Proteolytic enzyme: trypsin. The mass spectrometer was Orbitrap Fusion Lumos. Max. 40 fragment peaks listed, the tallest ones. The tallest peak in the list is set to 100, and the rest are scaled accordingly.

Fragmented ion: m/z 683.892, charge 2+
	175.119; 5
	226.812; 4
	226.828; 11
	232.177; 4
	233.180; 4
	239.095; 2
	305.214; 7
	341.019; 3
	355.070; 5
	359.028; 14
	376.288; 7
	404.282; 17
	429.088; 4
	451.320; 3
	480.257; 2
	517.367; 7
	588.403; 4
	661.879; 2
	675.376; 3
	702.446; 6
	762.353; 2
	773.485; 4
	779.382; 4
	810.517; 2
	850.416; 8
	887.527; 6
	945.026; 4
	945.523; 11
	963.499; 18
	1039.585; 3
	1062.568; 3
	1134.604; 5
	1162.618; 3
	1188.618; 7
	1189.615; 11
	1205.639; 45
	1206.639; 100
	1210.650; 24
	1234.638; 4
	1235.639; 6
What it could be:
  [TMTpro]-VIANANFTGR | firm, 99%
Molecular formula: C54[13C]7H100N16[15N]2O17; Bond coverage: 7 of 9; Measured neutral mass: 1365.769 Da; Residues the ladder does not order: F7-G9
Assigned peaks:
175.119: y1
305.214: tag ion
376.288: a1
404.282: b1
480.257: y4
517.367: b2
588.403: b3
675.376: precursor-NH3 2+
702.446: b4
762.353: y7-NH3
773.485: b5
779.382: y7
850.416: y8
887.527: b6
963.499: y9